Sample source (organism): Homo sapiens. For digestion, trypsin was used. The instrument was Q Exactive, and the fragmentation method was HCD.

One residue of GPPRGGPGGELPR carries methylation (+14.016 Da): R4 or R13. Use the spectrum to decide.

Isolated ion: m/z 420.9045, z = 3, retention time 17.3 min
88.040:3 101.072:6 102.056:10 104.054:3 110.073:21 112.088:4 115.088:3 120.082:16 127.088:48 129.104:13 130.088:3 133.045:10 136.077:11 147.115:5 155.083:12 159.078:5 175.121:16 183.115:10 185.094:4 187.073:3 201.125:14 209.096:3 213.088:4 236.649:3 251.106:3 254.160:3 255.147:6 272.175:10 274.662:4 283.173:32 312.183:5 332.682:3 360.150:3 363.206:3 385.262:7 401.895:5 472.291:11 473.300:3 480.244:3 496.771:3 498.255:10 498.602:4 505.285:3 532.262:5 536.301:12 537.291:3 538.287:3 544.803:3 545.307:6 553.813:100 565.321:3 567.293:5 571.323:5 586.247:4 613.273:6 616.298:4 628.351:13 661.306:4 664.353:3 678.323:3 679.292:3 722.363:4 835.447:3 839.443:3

Site: R4. Peptide: GPPR(+14.02)GGPGGELPR. Agreement with y1 at 175.121, b6 at 536.301 and y6 at 628.351 is found for R4 but not for R13.

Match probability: 0.90
Marked peaks:
ion	m/z
y1 +R	175.121
y2 +P	272.175
y3 +L	385.262
y5 +GE	571.323
y6 +G	628.351
y7++ +P	363.206
y9 +GG	839.443
y10++ +R(+14.02)	505.285
y11++ +P	553.813
y12+++ +P	401.895
b2 +GP	155.083
b6	536.301
y2-NH3	255.147
y10-NH3++	496.771
y11-H2O++	544.803
y11-NH3++	545.307
a2	127.088
internal-GE-CO	159.078
internal-GE	187.073
imm E	102.056
imm R-NH3	112.088